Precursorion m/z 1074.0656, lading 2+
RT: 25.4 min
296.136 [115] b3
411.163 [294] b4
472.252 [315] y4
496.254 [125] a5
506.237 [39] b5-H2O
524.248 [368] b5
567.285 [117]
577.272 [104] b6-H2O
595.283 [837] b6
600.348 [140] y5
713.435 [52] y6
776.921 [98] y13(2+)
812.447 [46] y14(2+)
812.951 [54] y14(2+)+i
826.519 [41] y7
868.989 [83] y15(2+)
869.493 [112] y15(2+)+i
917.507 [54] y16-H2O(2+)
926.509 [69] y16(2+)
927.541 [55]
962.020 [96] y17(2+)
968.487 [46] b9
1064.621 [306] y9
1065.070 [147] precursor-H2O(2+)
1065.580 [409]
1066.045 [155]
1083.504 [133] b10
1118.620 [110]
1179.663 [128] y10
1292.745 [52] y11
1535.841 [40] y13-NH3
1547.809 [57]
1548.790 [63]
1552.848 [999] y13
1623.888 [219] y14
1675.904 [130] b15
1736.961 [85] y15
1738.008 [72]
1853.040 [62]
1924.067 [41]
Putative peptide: SHADLAPYIDHTLLKPEAR
ID confidence: 0.99
Modifications: none | Theoretical neutral mass: 2146.1171 Da | Mass error: -0.2 ppm | Matched intensity: 82% | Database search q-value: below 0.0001 | Protein's organism: Myxococcus xanthus

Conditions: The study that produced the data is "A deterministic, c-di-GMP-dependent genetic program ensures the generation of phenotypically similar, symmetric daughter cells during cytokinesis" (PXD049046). Sample species: Myxococcus xanthus. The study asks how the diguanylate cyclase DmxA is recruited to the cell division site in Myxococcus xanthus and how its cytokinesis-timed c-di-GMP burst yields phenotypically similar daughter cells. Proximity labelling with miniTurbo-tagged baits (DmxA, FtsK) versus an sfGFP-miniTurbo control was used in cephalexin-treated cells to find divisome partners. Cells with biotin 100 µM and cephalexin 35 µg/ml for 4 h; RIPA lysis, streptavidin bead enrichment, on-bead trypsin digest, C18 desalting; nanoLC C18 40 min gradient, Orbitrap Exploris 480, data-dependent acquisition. The sample: material: cells; treatment: biotin 100 µM and cephalexin 35 µg/ml; time: 4 h; medium: 1% CTT liquid medium; extract: streptavidin enrichment of biotinylated proteins, on-bead tryptic digest. Protease for the digest: trypsin. Note that the data were acquired on Orbitrap Exploris 480 with HCD fragmentation.